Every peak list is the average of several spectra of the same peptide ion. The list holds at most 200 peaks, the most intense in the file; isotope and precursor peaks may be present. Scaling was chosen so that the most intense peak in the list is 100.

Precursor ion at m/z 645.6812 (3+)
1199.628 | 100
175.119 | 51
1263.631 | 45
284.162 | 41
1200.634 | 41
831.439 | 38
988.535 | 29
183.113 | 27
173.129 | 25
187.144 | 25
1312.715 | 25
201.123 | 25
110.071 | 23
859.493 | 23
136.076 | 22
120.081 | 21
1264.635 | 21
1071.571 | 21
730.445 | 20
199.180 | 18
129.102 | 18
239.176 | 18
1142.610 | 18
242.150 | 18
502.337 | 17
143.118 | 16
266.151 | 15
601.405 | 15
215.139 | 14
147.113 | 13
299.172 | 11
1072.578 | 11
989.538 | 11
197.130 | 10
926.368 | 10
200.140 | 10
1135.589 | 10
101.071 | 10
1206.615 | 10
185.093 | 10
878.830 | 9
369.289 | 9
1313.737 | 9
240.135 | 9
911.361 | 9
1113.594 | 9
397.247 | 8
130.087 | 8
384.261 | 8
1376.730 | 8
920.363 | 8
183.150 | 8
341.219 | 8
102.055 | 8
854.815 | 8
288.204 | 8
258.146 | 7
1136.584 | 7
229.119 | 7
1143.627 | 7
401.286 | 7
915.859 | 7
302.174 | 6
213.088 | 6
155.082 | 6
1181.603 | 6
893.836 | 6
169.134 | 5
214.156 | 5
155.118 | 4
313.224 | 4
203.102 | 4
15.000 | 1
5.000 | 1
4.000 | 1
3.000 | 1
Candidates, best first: {"M(+15.99)KIGIIGAM(+15.99)EEEVTLLR": 0.99}
PTMs: oxidation on M1 and oxidation on M9
Matched intensity: 49%
Cleavages seen: 12 of 16
Protein match: 5'-methylthioadenosine/S-adenosylhomocysteine nucleosidase (mtnN, P0AF12)
Fragment annotation: 175.119: y1; 288.204: y2; 401.286: y3; 502.337: y4; 601.405: y5; 730.445: y6; 859.493: y7; 988.535: y8; 1135.589: y9; 1206.615: y10; 1263.631: y11; 1376.730: y12; 384.261: y3-NH3; 1071.571: y9-CH4SO; 1142.610: y10-CH4SO; 1199.628: y11-CH4SO; 1312.715: y12-CH4SO; 242.150: int. IGA; 341.219: int. GIIG; 102.055: E immonium; 989.538: y8 isotope; 1072.578: y9-CH4SO isotope; 1136.584: y9 isotope; 1143.627: y10-CH4SO isotope; 1200.634: y11-CH4SO isotope; 1264.635: y11 isotope; 1313.737: y12-CH4SO isotope

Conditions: Species of origin: Escherichia coli. Dissociation method: HCD.